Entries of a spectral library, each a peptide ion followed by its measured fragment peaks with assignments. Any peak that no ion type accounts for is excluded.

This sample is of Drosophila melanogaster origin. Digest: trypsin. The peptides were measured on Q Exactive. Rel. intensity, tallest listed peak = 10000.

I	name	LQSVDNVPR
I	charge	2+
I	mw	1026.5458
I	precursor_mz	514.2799
                  M/Z    relative abundance                   Ion
               72.081                  3604                 Imm-V
               84.045                   495              Imm-Q-17
               86.097                 10000               Imm-L/I
              101.071                   550                 Imm-Q
              175.119                  1421                    y1
              187.108                   360           internal SV
              225.123                  1610                 b2-17
              242.150                  2473                    b2
              255.146                   763                 y2-17
              272.171                  2690                    y2
              329.181                   380                    b3
              371.239                   768                    y3
              448.733                  1404               y8-18^2
              485.277                  1320                    y4
              600.308                  1476                    y5
              699.378                  1096                    y6
              786.409                  7544                    y7
              897.436                  1243                 y8-17
              914.464                   554                    y8
Probability: 0.99